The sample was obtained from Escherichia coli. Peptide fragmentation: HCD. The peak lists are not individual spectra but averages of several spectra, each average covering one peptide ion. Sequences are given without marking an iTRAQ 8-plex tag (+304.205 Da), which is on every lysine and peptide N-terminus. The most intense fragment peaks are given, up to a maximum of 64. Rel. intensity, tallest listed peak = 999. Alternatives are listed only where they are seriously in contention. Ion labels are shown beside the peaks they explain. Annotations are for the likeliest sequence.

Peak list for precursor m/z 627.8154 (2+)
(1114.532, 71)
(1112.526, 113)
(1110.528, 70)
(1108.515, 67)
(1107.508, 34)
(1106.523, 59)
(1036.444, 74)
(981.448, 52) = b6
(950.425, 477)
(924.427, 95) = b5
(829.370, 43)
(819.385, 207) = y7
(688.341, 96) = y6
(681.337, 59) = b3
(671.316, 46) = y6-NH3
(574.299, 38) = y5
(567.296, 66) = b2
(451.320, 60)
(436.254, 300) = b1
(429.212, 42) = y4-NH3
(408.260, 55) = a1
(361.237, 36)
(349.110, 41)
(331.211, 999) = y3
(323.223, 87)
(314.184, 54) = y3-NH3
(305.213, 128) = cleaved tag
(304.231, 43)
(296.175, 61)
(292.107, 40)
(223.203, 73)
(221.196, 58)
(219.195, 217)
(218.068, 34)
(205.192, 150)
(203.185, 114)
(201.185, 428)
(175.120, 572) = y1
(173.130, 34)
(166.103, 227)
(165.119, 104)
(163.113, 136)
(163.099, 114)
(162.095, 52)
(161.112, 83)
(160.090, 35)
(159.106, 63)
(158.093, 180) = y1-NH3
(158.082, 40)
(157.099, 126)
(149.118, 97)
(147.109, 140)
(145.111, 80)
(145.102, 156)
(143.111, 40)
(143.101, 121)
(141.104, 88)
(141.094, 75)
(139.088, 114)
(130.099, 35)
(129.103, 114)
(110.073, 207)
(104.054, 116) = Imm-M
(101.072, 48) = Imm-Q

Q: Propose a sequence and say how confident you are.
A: MMNQDGVR
Match confidence: 0.99
Other contenders: none

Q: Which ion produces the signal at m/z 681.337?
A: The ion b3 gives the peak at m/z 681.337; it corresponds to the first 3 residues (MMN), charge 1+.

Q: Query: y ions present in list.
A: y1, y3, y5, y6 and y7.

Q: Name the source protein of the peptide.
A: Imidazole glycerol phosphate synthase subunit HisF (hisF, P60664), residues 178 to 185.